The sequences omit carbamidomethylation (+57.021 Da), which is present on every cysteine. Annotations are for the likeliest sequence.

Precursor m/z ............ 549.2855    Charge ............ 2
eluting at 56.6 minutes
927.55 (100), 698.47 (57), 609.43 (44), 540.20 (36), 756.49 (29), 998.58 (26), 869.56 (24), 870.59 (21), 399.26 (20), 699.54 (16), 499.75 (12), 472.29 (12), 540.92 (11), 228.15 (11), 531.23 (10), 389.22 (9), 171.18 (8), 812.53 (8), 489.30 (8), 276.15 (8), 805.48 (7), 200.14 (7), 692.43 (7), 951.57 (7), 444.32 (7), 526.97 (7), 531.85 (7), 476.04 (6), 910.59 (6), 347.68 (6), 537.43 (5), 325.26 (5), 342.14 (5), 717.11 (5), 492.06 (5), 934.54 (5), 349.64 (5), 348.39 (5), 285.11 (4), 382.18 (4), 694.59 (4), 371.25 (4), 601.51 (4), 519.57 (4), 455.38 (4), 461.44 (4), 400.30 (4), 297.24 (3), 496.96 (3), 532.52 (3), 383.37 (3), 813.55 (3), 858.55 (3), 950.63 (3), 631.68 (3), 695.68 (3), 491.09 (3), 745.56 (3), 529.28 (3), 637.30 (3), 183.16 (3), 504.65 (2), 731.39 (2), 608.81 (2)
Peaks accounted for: 276.15 -> y2 +EK, 389.22 -> y3 +I, 609.43 -> y5 +GY, 756.49 -> y6 +F, 927.55 -> y8 +GN, 998.58 -> y9 +A, 499.75 -> y9^2, 171.18 -> b2 +VA, 228.15 -> b3 +G, 489.30 -> b5 +NF, 951.57 -> b9, 910.59 -> y8-NH3, 325.26 -> b4-NH3, 472.29 -> b5-NH3, 529.28 -> b6-NH3, 692.43 -> b7-NH3, 805.48 -> b8-NH3, 934.54 -> b9-NH3, 200.14 -> a3, 540.20 -> precursor-H2O^2
Leading candidate: VAGNFGYIEK
Confidence: confident, 99%
Alternative assignments: nothing close
Mods: none
Chemical formula: C51H76N12O15
Monoisotopic mass: 1096.5553 Da
Error: +1.0 ppm
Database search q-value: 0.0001
Protein: Uncharacterized protein (NWMN_0585, A0A0H3KET4)
Residues: 134-143
Stretches of unproven order: G6-Y7

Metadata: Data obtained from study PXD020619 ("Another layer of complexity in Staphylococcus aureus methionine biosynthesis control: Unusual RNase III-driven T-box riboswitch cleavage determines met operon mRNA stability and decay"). The origin of the sample is Staphylococcus aureus subsp. aureus str. Newman. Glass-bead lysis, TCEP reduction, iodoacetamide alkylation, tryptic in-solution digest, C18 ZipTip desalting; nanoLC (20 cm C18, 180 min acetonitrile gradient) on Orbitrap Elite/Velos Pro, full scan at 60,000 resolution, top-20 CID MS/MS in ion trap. Protease for the digest: trypsin. Fragmentation type: CID. The fragment scans are low resolution (about ±0.5 m/z).